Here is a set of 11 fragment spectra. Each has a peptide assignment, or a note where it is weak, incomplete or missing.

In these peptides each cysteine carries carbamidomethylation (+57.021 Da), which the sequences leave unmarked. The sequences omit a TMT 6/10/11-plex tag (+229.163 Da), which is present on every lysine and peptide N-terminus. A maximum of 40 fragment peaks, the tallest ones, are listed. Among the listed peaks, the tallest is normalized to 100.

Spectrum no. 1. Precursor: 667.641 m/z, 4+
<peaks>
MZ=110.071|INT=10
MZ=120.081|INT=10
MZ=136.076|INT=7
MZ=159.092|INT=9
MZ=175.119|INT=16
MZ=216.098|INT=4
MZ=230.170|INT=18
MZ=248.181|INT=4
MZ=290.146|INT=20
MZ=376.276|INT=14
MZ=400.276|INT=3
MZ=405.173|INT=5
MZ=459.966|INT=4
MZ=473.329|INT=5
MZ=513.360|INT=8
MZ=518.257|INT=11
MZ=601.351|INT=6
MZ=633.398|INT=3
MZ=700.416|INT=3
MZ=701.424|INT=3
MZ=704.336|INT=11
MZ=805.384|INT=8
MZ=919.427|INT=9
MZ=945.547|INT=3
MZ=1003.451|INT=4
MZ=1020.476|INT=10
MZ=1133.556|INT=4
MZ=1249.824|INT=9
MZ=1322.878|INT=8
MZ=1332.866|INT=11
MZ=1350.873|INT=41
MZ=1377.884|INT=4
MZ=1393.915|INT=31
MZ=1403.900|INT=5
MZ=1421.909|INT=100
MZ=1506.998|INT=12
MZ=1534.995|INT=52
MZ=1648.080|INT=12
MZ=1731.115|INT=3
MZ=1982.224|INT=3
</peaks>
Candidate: KKGFTTAILTNTWLDDR (confidence 99%)
Assignments: Imm-F at 120.081, Imm-W at 159.092, y1 at 175.119, internal-TN at 216.098, intact tag at 230.170, y2 at 290.146, y3 at 405.173, y4 at 518.257, y5 at 704.336, y6 at 805.384, y7 at 919.427, y8-NH3 at 1003.451, y8 at 1020.476, y9 at 1133.556, b5 at 1249.824, a6 at 1322.878, b6-H2O at 1332.866, b6 at 1350.873, a7 at 1393.915, b7-H2O at 1403.900, b7 at 1421.909, a8 at 1506.998, b8 at 1534.995, b9 at 1648.080, b10-H2O at 1731.115

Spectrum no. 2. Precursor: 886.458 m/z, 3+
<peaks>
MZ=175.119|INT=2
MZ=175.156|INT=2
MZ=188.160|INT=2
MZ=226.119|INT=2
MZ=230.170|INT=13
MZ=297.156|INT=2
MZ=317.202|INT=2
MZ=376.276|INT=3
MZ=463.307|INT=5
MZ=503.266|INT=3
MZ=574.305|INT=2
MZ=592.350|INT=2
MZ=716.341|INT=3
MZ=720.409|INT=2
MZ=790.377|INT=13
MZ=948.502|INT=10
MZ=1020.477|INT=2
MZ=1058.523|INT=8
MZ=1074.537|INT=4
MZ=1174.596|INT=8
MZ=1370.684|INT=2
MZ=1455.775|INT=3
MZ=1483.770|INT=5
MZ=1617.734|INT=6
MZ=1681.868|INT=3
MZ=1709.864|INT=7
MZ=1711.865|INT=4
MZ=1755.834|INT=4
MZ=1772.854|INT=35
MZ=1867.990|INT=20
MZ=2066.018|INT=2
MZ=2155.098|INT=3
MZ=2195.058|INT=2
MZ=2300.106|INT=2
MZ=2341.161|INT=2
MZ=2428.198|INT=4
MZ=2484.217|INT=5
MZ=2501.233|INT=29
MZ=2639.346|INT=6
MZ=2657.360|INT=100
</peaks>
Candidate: SGEATDGARPQALPEPMQESK (confidence 99%)
Assignments: intact tag at 230.170, internal-PQA at 297.156, b1 at 317.202, y1 at 376.276, y2 at 463.307, b3 at 503.266, b4 at 574.305, y3 at 592.350, y4 at 720.409, b6 at 790.377, y6 at 948.502, b9 at 1074.537, y8 at 1174.596, b12 at 1370.684, a13 at 1455.775, b13 at 1483.770, a15 at 1681.868, b15 at 1709.864, y15 at 1867.990, b18 at 2066.018, y18 at 2155.098, b19 at 2195.058, y20 at 2341.161, prec at 2657.360

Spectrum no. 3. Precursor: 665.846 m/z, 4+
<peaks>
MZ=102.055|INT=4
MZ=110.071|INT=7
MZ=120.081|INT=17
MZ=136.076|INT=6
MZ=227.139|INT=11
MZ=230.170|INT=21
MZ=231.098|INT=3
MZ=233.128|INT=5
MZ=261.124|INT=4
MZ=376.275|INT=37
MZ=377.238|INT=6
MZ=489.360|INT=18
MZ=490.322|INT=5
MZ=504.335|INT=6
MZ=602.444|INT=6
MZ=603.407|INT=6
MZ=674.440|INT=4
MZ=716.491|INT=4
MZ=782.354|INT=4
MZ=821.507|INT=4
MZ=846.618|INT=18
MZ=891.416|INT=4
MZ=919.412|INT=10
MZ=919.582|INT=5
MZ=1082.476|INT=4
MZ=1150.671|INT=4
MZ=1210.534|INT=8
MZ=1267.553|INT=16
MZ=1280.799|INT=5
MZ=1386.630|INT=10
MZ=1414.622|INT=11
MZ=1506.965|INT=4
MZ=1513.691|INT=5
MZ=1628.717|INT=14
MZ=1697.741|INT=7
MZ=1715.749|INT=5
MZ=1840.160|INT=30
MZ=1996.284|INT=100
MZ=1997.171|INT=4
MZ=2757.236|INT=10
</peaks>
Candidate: MCNFHYQGFVDSITELLK (confidence 99%)
Assignments: Imm-E at 102.055, Imm-H at 110.071, Imm-F at 120.081, Imm-Y at 136.076, intact tag at 230.170, y1 at 376.275, y2 at 489.360, y3 at 602.444, b4 at 782.354, a5 at 891.416, b5 at 919.412, b6 at 1082.476, b7 at 1210.534, b8 at 1267.553, a9 at 1386.630, b9 at 1414.622, b10 at 1513.691, b11 at 1628.717, b12-H2O at 1697.741, b12 at 1715.749

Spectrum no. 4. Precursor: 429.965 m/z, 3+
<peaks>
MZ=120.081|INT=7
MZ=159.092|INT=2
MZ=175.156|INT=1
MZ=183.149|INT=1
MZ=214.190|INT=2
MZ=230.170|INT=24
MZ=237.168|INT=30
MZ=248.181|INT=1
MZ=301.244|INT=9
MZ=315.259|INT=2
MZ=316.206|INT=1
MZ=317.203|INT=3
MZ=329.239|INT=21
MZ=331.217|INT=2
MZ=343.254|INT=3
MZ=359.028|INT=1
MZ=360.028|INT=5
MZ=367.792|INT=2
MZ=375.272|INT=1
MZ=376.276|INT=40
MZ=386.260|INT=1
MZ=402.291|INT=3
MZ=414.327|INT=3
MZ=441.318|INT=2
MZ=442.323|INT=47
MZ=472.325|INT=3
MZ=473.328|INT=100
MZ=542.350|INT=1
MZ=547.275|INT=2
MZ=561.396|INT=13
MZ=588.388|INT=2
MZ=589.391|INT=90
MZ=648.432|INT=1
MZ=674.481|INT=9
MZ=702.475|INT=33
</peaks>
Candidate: VLFLIPK (confidence 99%)
Assignments: Imm-F at 120.081, intact tag at 230.170, y2++ at 237.168, a1 at 301.244, b1 at 329.239, y1 at 376.276, a2 at 414.327, b2 at 442.323, y2 at 473.328, a3 at 561.396, b3 at 589.391, a4 at 674.481, b4 at 702.475

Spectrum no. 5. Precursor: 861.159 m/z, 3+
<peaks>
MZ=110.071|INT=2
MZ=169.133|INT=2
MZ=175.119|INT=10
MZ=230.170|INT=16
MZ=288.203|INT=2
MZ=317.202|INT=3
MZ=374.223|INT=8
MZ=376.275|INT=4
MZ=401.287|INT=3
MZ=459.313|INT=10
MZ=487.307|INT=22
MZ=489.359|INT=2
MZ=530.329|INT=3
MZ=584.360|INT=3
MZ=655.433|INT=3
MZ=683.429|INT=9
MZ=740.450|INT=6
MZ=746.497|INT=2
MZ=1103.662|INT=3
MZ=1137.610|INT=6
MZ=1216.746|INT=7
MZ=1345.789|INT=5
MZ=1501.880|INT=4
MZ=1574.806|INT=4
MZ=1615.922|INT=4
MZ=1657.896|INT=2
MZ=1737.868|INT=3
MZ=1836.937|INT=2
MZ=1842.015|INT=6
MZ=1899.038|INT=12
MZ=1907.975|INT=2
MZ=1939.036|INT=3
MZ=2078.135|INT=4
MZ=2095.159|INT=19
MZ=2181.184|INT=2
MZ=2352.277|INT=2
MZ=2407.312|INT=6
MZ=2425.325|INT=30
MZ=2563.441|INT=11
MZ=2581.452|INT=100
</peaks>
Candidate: SGLPVGPENGVELSKEELIR (confidence 99%)
Assignments: y1 at 175.119, intact tag at 230.170, y2 at 288.203, b1 at 317.202, b2 at 374.223, y3 at 401.287, a3 at 459.313, b3 at 487.307, y4 at 530.329, b4 at 584.360, a5 at 655.433, b5 at 683.429, b6 at 740.450, y7 at 1103.662, b10 at 1137.610, y8 at 1216.746, y9 at 1345.789, y11 at 1501.880, y12 at 1615.922, y14 at 1842.015, y15 at 1899.038, y17-NH3 at 2078.135, y17 at 2095.159, b17 at 2181.184, prec at 2581.452

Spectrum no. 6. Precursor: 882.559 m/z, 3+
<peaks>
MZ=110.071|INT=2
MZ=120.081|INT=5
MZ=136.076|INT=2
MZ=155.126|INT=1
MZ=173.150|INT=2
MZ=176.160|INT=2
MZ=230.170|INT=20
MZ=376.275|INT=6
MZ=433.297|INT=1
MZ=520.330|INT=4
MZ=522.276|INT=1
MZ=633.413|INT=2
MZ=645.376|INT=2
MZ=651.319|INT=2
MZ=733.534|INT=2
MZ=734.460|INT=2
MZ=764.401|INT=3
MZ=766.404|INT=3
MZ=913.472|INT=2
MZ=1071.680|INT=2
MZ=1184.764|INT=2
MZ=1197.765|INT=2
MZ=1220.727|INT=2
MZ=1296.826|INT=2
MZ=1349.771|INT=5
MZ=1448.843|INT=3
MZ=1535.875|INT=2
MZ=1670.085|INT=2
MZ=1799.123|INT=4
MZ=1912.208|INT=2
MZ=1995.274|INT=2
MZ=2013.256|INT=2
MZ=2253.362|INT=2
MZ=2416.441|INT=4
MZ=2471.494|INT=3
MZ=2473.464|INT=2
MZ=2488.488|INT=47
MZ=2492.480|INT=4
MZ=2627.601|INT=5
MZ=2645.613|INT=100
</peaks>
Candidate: ELKELIQKELTIGSK (confidence 90%)
Assignments: intact tag at 230.170, y1 at 376.275, y3 at 520.330, y4 at 633.413, y5 at 734.460, b5 at 1071.680, b6 at 1184.764, b8 at 1670.085, b9 at 1799.123, b10 at 1912.208, b11 at 2013.256, b14-NH3 at 2253.362

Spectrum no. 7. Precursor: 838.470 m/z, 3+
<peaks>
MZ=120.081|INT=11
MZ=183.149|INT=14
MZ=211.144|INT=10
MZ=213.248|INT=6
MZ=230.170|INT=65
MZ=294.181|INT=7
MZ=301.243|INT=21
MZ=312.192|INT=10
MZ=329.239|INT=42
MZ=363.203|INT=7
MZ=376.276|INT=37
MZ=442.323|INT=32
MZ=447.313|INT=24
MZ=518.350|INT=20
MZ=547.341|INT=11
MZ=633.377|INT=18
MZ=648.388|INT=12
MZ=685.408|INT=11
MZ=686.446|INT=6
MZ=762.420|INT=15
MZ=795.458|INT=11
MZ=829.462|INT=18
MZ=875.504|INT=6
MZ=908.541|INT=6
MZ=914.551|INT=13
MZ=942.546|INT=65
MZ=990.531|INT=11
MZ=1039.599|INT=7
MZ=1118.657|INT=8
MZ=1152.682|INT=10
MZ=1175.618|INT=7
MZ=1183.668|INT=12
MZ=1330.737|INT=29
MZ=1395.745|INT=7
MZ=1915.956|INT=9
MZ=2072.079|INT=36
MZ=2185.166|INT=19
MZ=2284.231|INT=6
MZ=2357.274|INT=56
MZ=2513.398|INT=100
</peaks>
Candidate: VLPFFERPDFQLFTGNK (confidence 99%)
Assignments: Imm-F at 120.081, intact tag at 230.170, a1 at 301.243, b1 at 329.239, y1 at 376.276, b2 at 442.323, y3 at 547.341, y4 at 648.388, b4 at 686.446, y5 at 795.458, y6 at 908.541, b7 at 1118.657, y8 at 1183.668, b9 at 1330.737, y10 at 1395.745, y15 at 2072.079, y16 at 2185.166, prec at 2513.398

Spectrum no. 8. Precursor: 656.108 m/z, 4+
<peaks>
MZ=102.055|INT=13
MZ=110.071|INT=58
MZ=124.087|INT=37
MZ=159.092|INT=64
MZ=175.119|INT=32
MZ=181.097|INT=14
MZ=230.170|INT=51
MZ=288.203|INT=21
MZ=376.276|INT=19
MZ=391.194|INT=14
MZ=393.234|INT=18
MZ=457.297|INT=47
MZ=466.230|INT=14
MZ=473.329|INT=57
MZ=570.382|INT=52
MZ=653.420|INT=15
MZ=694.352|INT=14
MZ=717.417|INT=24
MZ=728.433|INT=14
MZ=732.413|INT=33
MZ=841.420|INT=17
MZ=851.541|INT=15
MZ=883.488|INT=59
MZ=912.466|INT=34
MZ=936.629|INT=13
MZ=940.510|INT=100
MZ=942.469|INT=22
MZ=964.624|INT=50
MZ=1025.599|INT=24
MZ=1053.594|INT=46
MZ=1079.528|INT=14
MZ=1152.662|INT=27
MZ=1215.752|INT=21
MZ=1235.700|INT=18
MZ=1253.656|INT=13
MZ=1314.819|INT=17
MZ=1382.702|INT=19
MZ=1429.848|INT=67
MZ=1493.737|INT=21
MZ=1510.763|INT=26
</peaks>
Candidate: VQLPTETLQELLDLHRDSER (confidence 90%)
Assignments: Imm-E at 102.055, Imm-H at 110.071, y1 at 175.119, intact tag at 230.170, y3 at 391.194, b2 at 457.297, b3 at 570.382, y7 at 912.466, y10 at 1253.656, y11 at 1382.702, y12-NH3 at 1493.737, y12 at 1510.763

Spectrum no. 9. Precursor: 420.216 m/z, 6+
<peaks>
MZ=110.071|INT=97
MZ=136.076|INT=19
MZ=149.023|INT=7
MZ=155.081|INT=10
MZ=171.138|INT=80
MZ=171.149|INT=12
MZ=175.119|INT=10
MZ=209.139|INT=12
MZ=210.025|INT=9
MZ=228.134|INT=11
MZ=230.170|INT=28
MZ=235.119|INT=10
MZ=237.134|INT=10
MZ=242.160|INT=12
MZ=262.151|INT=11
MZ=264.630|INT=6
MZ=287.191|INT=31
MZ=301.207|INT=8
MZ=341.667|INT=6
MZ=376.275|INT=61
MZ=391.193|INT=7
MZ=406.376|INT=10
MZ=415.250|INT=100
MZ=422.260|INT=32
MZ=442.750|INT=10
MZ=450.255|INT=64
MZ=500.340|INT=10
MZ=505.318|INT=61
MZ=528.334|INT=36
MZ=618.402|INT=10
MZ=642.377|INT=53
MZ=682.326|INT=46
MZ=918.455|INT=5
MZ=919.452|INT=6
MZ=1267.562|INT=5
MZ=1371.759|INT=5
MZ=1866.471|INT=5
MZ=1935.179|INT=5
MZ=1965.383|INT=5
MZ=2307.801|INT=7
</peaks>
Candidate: GYLGPPHQGPPMHHVPGHESR (confidence 90%)
Assignments: Imm-H at 110.071, Imm-Y at 136.076, y1 at 175.119, intact tag at 230.170, y2 at 262.151, y4++ at 264.630, b1 at 287.191, y6++ at 341.667, y3 at 391.193, a2 at 422.260, b2 at 450.255, y6 at 682.326, y8 at 918.455

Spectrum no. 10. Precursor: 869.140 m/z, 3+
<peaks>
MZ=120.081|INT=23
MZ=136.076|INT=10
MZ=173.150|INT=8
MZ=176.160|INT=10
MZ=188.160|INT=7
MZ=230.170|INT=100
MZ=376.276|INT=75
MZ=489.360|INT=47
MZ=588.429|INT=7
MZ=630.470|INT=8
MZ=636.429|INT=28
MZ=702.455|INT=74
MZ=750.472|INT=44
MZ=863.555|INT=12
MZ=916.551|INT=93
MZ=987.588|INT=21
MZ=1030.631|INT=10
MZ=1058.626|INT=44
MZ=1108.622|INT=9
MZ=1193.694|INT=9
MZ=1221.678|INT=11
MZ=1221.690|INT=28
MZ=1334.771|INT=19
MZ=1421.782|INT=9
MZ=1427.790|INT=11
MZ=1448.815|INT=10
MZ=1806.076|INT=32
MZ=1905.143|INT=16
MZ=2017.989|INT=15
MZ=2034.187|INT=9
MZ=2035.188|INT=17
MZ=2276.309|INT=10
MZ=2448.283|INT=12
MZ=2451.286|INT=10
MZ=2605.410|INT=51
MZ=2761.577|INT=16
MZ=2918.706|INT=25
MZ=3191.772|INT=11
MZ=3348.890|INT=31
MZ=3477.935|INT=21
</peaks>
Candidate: NLQLLMDRVDEMSQDIVK (confidence 55%)
Assignments: intact tag at 230.170, y1 at 376.276, y3 at 588.429, b10 at 1427.790, b15 at 2017.989, prec at 2605.410

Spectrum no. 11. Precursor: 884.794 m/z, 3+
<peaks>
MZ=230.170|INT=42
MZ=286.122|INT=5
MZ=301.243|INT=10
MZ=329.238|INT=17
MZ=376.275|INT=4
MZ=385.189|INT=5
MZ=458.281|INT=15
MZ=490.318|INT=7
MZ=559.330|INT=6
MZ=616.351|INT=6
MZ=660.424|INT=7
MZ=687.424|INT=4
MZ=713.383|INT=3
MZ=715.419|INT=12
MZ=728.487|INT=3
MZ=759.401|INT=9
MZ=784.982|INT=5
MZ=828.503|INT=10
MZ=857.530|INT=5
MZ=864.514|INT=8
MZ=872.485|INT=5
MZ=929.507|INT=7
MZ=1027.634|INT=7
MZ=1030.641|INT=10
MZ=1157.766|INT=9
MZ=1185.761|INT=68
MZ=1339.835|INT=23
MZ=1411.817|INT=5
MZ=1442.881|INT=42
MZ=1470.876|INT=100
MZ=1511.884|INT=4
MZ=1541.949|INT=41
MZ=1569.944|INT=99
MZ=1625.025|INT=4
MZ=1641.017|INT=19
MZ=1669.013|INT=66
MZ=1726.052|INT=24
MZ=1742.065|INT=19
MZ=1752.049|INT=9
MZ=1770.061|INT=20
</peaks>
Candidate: GIGMGNIGPAGM[Oxidation]GMEGIGFGINK (confidence 45%); alternatively GIGMGNIGPAGMGM[Oxidation]EGIGFGINK (confidence 45%)
The fragments leave the site open.
Assignments for the leading candidate: intact tag at 230.170, y1 at 376.275, y2 at 490.318, y4 at 660.424, b6 at 759.401, y6 at 864.514, b7 at 872.485, b8 at 929.507

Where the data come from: Organism(s): Homo sapiens. enzyme=trypsin. The experiment used Q Exactive HF-X as its mass spectrometer. Multiply charged fragments may be listed at their singly charged m/z, since the data were charge-deconvoluted.